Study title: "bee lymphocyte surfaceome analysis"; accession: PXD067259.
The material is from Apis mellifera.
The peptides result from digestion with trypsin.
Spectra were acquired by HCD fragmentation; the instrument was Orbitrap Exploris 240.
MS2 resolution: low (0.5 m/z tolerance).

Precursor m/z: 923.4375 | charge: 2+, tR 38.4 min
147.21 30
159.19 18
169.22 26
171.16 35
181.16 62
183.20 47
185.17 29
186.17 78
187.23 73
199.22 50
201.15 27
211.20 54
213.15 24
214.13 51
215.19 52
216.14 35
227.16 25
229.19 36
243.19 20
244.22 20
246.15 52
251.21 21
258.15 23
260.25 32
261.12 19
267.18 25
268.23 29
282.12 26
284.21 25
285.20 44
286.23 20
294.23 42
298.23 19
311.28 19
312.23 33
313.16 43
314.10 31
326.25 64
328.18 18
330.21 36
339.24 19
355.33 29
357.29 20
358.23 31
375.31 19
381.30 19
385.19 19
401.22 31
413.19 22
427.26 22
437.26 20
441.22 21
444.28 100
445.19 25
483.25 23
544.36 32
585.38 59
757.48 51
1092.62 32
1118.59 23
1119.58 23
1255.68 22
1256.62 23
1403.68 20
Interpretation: NVAPDIHSEEYFPTLN
Match confidence: probable
Competing matches: nothing close
Modified residues: none
Elemental formula: C83H120N20O28
Bond coverage: 6 of 15
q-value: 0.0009
Protein: Protein CDV3 homolog (LOC552707, A0A7M7MSP7)
Residues: 166-181
Neutral mass: 1844.860 Da
Specificity: one end was not made by the enzyme
Residues whose order the peaks leave open: N1-V2, P4-E10, P13-T14, L15-N16
Annotation: 444.28 = y4, 186.17 = a2, 246.15 = y2, 214.13 = b2, 285.20 = b3, 330.21 = y3-17, 229.19 = y2-17, 1092.62 = b10, 268.23 = b3-17, 267.18 = b3-18, 445.19 = y4 isotope, 1255.68 = b11, 427.26 = y4-17